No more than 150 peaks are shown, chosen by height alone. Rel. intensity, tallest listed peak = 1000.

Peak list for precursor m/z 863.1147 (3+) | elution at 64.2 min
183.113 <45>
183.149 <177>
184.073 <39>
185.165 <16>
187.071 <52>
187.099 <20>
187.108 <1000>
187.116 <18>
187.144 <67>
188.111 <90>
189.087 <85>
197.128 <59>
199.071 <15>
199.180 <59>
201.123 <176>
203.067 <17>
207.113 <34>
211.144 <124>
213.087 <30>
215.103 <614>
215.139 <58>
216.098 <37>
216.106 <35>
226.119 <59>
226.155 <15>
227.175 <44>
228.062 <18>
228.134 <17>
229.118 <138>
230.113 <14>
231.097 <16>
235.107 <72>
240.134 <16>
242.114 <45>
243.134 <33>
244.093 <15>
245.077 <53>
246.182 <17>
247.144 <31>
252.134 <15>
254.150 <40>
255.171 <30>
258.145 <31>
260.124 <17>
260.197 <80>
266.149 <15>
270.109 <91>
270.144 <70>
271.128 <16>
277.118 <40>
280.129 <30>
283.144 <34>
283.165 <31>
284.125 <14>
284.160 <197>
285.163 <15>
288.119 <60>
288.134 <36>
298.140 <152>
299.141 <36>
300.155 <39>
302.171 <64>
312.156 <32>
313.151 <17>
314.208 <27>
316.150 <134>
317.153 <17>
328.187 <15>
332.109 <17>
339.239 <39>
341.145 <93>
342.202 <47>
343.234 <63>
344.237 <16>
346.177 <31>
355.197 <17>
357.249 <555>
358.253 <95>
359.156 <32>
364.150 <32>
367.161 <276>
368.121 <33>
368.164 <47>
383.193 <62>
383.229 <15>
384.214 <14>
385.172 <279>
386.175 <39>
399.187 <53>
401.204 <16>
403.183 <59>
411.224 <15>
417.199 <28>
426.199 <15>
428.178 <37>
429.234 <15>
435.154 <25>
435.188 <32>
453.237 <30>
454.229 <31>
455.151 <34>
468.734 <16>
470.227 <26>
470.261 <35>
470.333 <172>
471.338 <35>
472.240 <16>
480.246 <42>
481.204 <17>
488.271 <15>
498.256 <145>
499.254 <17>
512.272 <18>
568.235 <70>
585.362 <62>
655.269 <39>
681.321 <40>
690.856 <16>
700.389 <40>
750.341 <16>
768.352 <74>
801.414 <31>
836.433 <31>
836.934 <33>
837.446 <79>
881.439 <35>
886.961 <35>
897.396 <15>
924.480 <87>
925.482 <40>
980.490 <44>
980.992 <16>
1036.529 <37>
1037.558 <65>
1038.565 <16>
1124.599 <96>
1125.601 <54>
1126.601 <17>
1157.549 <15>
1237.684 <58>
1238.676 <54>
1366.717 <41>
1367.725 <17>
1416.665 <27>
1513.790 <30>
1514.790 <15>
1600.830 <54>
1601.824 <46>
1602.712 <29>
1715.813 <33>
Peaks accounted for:
260.20,y(2)
357.25,y(3)
470.33,y(4)
585.36,y(5)
700.39,y(6)
837.45,y(7)
924.48,y(8)
1037.56,y(9)
1124.60,y(10)
1237.68,y(11)
1366.72,y(12)
1513.79,y(13)
1600.83,y(14)
836.43,y(15)++
886.96,y(16)++
1036.53,y(19)++
215.10,b(2)
316.15,b(3)
403.18,b(4)
339.24,y(3)-H2O
454.23,y(8)-NH3++
298.14,b(3)-H2O
385.17,b(4)-H2O
498.26,b(5)-H2O
187.11,a(2)
183.11,internal-VT-H2O
183.15,internal-IP-CO
187.07,internal-DA
189.09,internal-TS
199.18,internal-LL-CO
201.12,internal-VT
207.11,internal-SF-CO
211.14,internal-IP
215.14,internal-EL-CO
227.18,internal-LL
229.12,internal-LD
235.11,internal-SF
242.11,internal-TAS-H2O
243.13,internal-EL
260.12,internal-TAS
270.11,internal-DAT-H2O
277.12,internal-FE
284.16,internal-TSL-H2O
288.12,internal-DAT
300.16,internal-LDA
302.17,internal-TSL
314.21,internal-SLL
342.20,internal-LLD
359.16,internal-DATA
364.15,internal-SFE
368.12,internal-HDD
401.20,internal-LDAT
429.23,internal-SLLD
435.19,internal-ASFE
455.15,internal-SHDD
481.20,internal-HDDI
188.11,a(2) isotope
216.11,b(2) isotope
285.16,internal-TSL-H2O isotope
299.14,b(3)-H2O isotope
317.15,b(3) isotope
358.25,y(3) isotope
386.18,b(4)-H2O isotope
471.34,y(4) isotope
836.93,y(15)++ isotope
925.48,y(8) isotope
1038.57,y(9) isotope
1125.60,y(10) isotope
1126.60,y(10) 2nd isotope
1367.73,y(12) isotope
1514.79,y(13) isotope
1601.82,y(14) isotope
ID: DVTSLLDATASFELSLSHDDIPIK
Reliability: firm
Modified residues: none
Molecular formula: C114H183N27O41
Precursor error: +6.1 ppm
Cleavages seen: 19 of 23
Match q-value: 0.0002
Observed mass: 2586.322 Da

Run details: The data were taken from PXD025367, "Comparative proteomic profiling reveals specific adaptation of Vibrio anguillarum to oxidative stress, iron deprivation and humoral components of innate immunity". The sample: organism: Vibrio anguillarum. The digesting enzyme was trypsin. Fragment spectra were generated by HCD and measured on Q Exactive.